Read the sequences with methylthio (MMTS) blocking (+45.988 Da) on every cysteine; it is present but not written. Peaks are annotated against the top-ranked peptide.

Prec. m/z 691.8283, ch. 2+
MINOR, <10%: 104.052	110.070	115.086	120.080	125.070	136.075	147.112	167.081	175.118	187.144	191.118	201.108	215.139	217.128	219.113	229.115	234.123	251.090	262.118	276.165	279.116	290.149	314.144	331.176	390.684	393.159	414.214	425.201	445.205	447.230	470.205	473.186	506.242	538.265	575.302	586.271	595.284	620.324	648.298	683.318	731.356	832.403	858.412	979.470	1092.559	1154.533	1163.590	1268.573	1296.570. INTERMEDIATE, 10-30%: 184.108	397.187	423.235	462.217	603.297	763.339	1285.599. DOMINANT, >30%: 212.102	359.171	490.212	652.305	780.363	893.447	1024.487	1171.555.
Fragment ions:
175.118	y1
276.165	y2
423.235	y3
538.265	y4
595.284	y5
652.305	y6
780.363	y7
390.684	y7(2+)
893.447	y8
447.230	y8(2+)
1024.487	y9
1171.555	y10
1285.599	y11
212.102	b2
359.171	b3
490.212	b4
603.297	b5
731.356	b6
763.339	y7-17
1154.533	y10-17
1268.573	y11-17
473.186	b4-17
184.108	a2
331.176	a3
462.217	a4
575.302	a5
683.318	p-17(2+)
234.123	int(NF-28)
262.118	int(NF)
279.116	int(FM)
393.159	int(NFM)
506.242	int(NFMI)
104.052	Imm-M
120.080	Imm-F
Best hit: PNFMIQGGDFTR
How sure: near certain
Formula: C61H91N17O18S
Explained intensity: 86%
Cleavages seen: 11 of 11
Observed mass: 1381.642 Da
Peptide ends: one end was not made by the enzyme

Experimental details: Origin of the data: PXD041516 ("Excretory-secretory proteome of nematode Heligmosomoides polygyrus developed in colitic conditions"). The specimen is from Heligmosomoides polygyrus bakeri. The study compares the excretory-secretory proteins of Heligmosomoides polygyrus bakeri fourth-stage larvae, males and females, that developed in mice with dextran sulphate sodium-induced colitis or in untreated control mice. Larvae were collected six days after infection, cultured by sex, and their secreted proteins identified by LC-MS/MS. Peptides were produced with trypsin as the protease. Measurements were performed with LTQ Orbitrap Elite as the instrument.